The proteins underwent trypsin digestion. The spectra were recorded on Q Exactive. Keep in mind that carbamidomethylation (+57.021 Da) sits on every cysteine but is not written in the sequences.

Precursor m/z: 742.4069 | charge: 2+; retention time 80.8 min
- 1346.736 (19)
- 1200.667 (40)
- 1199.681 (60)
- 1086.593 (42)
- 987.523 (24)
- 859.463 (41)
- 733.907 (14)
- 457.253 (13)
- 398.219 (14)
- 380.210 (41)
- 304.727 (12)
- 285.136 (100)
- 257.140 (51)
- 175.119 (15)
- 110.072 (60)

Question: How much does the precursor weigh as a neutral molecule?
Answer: 1482.799 Da, obtained as 2 × (m/z − 1.00728).

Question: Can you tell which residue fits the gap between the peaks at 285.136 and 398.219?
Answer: For a gap of 113.083, the match is leucine or isoleucine (L/I), with residue mass 113.084.

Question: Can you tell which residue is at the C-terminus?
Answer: Arginine, i.e. R.

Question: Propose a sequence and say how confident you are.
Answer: HFIVQTSLTPNAR (prob. 99%)

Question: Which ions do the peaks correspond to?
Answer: 175.119: y1; 457.253: y4; 859.463: y8; 987.523: y9; 1086.593: y10; 1199.681: y11; 1346.736: y12; 285.136: b2; 398.219: b3; 380.210: b3-H2O; 257.140: a2; 110.072: immonium H